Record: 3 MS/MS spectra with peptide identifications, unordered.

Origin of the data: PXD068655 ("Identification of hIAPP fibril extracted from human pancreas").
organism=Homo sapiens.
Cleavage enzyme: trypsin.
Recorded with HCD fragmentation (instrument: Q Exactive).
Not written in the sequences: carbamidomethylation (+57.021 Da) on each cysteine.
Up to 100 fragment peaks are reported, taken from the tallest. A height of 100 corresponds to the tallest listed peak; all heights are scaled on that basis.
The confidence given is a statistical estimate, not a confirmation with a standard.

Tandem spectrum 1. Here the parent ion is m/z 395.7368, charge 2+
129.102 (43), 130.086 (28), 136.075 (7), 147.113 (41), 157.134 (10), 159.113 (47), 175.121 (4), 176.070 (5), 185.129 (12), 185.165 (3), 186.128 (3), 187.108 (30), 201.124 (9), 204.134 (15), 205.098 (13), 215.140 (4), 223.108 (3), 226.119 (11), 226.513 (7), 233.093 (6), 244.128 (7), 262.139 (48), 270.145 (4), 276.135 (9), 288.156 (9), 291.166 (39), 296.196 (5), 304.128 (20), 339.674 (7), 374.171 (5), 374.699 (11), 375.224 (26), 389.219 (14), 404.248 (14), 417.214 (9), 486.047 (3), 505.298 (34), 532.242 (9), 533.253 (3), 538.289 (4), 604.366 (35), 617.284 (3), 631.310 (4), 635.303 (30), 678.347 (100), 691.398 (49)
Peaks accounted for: {"147.11": "y1+ +K", "204.13": "y2+ +G", "291.17": "y3+ +S", "404.25": "y4+ +L", "505.30": "y5+ +T", "604.37": "y6+ +V", "691.40": "y7+ +S", "187.11": "b2+ +VS", "129.10": "y1-H2O+", "130.09": "y1-NH3+", "159.11": "a2+", "201.12": "VT internal", "215.14": "TL internal", "270.15": "SVT-H2O internal", "288.16": "SVT internal"}
Possible peptides:
1. VSVTLSGK | confident

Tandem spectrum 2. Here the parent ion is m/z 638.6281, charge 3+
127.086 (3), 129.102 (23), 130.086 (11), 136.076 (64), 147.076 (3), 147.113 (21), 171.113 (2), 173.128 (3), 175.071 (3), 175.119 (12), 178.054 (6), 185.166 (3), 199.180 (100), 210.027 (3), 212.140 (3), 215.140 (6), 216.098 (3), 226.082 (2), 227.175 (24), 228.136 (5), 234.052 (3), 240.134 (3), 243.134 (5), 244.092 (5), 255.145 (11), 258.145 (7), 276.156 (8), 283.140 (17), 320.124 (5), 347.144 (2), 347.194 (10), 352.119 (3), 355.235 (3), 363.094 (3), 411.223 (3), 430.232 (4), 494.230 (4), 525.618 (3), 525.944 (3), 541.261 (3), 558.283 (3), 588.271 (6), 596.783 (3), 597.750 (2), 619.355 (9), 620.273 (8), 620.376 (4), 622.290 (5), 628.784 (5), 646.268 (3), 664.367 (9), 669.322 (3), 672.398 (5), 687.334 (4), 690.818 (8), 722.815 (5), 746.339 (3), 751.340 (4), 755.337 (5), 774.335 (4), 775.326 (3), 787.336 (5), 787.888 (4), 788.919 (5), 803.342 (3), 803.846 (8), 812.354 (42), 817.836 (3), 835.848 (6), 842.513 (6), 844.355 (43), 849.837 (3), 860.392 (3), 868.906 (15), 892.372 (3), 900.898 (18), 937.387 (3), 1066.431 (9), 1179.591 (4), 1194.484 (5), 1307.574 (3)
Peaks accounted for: {"147.11": "y1+ +K", "276.16": "y2+ +E", "347.19": "y3+ +A", "494.23": "y4+ +M(+15.99)", "622.29": "y5+ +Q", "751.34": "y6+ +E", "722.82": "y11++", "787.34": "y12++ +E", "844.36": "y13++ +N", "900.90": "y14++ +L", "227.18": "b2+ +IL", "129.10": "y1-H2O+", "130.09": "y1-NH3+", "258.15": "y2-H2O+", "430.23": "y4-CH4SO+", "687.33": "y6-CH4SO+", "690.82": "y11-CH4SO++", "755.34": "y12-CH4SO++", "812.35": "y13-CH4SO++", "835.85": "y13-NH3++", "868.91": "y14-CH4SO++", "199.18": "a2+", "216.10": "NE-CO internal", "226.08": "NE-H2O internal", "228.14": "LN internal", "244.09": "NE internal", "136.08": "Y immonium"}
Possible peptides:
1. ILNEMRDQYEQM(+15.99)AEK | confident

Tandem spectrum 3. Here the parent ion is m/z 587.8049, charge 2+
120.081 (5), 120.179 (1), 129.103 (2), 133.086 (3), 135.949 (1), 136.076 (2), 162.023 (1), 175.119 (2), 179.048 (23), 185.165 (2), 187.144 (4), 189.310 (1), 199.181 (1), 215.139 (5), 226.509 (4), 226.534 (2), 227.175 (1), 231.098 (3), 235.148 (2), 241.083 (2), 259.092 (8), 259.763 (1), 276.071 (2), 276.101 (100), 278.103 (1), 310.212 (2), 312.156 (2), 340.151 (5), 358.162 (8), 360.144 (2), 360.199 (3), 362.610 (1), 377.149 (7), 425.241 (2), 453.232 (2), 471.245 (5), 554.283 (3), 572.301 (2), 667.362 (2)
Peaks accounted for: {"179.05": "y1+ +C", "276.10": "y2+ +P", "377.15": "y3+ +T", "259.09": "b2+ +EE", "358.16": "b3+ +V", "471.25": "b4+ +L", "241.08": "b2-H2O+", "340.15": "b3-H2O+", "453.23": "b4-H2O+", "667.36": "b6-H2O+", "231.10": "a2+", "187.14": "LT-CO internal", "199.18": "LL-CO internal", "215.14": "LT internal", "227.18": "LL internal"}
Possible peptides:
1. EEVLLTLTPC | confident